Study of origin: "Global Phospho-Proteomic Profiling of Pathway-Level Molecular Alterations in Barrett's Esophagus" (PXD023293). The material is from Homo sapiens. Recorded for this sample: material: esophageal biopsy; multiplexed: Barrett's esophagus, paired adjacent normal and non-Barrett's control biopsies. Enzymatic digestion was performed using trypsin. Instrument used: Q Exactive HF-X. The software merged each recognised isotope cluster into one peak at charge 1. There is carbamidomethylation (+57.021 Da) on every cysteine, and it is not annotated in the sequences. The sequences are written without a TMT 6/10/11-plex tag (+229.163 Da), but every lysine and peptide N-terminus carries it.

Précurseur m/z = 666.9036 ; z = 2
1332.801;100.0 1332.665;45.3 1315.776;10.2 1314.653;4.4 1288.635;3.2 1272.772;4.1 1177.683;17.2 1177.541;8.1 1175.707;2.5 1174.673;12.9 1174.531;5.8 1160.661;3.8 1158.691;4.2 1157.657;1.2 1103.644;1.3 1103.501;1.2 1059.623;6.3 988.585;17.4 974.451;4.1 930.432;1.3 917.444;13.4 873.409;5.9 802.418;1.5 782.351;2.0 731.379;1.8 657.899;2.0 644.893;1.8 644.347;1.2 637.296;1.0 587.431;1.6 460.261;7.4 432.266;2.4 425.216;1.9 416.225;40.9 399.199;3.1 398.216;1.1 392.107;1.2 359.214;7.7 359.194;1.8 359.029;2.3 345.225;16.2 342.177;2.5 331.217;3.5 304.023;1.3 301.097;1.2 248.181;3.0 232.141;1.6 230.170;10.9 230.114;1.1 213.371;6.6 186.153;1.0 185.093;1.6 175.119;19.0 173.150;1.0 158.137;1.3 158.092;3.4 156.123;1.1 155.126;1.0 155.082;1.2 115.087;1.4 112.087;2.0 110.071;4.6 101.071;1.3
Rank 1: KQGTDAVR
Posterior probability: 85%
Other candidates: none close
Modified residues: only the fixed ones | Formula: C51[13C]8H103N15[15N]2O17 | Monoisotopic mass: 1331.7927 Da | Mass error: -0.0 ppm | Protein match: Osteoclast-stimulating factor 1 (OSTF1, Q92882) | Residues: 192-199
Fragment assignments: 1332.801 = p; 175.119 = y1; 988.585 = b5; 345.225 = y3; 230.170 = whole tag; 1059.623 = b6; 1158.691 = b7; 158.092 = y1-NH3; 112.087 = imm. R-NH3; 657.899 = p-H2O++; 587.431 = b1; 101.071 = imm. Q